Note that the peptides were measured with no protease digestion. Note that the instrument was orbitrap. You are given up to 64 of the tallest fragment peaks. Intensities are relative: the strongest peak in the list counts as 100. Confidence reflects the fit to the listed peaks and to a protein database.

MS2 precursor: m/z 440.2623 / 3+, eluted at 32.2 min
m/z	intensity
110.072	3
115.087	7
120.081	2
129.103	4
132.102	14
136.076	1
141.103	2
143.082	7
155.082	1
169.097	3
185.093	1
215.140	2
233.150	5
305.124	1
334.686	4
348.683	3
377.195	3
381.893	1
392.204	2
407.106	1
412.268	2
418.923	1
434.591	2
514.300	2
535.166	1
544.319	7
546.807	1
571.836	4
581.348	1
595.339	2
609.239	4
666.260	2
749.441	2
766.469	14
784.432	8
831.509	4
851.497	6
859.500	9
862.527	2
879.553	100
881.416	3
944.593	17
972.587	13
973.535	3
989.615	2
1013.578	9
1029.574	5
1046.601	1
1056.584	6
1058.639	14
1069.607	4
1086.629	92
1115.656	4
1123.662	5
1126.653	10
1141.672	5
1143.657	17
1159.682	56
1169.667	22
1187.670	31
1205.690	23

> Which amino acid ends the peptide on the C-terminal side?
Leucine or isoleucine, i.e. L/I.

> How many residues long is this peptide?
Residues: 11.

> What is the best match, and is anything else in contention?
{"IPRHARQINTL": "99%"}

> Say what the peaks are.
1086.63 is b9, 1159.68 is a10, 1187.67 is b10, 1205.69 is y10, 1169.67 is b10-H2O, 944.59 is a8, 1058.64 is a9, 132.10 is y1, 972.59 is b8, 859.50 is b7, 233.15 is y2, 1069.61 is b9-NH3, 831.51 is a7, 110.07 is immonium H, 215.14 is y2-H2O, 434.59 is prec-NH3+++